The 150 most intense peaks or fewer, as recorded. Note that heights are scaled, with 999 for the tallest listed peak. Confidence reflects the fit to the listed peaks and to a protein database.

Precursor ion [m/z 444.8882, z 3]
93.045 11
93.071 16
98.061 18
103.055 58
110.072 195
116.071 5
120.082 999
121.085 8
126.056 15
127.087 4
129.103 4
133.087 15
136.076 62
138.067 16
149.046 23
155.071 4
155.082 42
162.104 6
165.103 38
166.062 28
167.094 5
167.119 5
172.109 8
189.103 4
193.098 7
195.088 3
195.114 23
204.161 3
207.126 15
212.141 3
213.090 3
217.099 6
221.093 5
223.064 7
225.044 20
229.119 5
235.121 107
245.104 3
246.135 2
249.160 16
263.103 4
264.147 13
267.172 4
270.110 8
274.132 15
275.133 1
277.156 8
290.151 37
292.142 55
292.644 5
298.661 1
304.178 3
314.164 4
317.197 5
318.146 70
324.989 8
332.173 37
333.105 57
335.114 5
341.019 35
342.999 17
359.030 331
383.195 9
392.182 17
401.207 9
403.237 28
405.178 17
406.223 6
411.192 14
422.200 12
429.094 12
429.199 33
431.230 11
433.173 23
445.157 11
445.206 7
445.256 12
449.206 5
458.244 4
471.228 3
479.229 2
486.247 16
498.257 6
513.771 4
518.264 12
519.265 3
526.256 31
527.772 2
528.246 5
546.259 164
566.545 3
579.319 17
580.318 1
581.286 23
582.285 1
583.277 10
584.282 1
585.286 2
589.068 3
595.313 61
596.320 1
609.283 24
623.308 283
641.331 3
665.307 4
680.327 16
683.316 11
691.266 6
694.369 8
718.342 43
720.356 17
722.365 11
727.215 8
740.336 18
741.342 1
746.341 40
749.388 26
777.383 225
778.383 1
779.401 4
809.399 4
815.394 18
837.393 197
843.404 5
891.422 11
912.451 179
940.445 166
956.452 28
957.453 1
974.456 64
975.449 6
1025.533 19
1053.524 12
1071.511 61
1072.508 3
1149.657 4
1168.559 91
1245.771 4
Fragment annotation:
195.114  b2 +PP
332.173  b3 +H
486.247  b5 +PG
623.308  b6 +H
720.356  b7 +P
777.383  b8 +G
940.445  b9 +Y
1053.524  b10 +I
263.103  y2-NH3
314.164  b3-H2O
518.264  b10-H2O++
167.119  a2
304.178  a3
595.313  a6
749.388  a8
912.451  a9
1025.533  a10
127.087  internal PG-CO
155.082  internal PG
167.094  internal GH-CO
193.098  internal GY-CO
195.088  internal GH
207.126  internal PH-CO
221.093  internal GY
235.121  internal PH
249.160  internal YI-CO
277.156  internal YI
292.142  internal HPG
318.146  internal PGY
429.199  internal HPGH
431.230  internal PGYI
526.256  internal PHPGH
609.283  internal PGHPGY
110.072  H immonium
120.082  F immonium
136.076  Y immonium
121.085  F immonium M+1
596.320  a6 M+1
778.383  b8 M+1
Candidates, best first:
* PPHPGHPGYINF - high
Theoretical neutral mass: 1331.6411 Da
Explained intensity: 59%
Backbone bonds with an ion: 8 of 11
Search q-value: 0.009

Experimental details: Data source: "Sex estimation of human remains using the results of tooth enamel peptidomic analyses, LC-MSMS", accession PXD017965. This sample is of Homo sapiens origin. Sample conditions: material: tooth enamel (archaeological remains). The peptides went into the measurement without being digested by a protease. The instrument in this experiment was Q Exactive.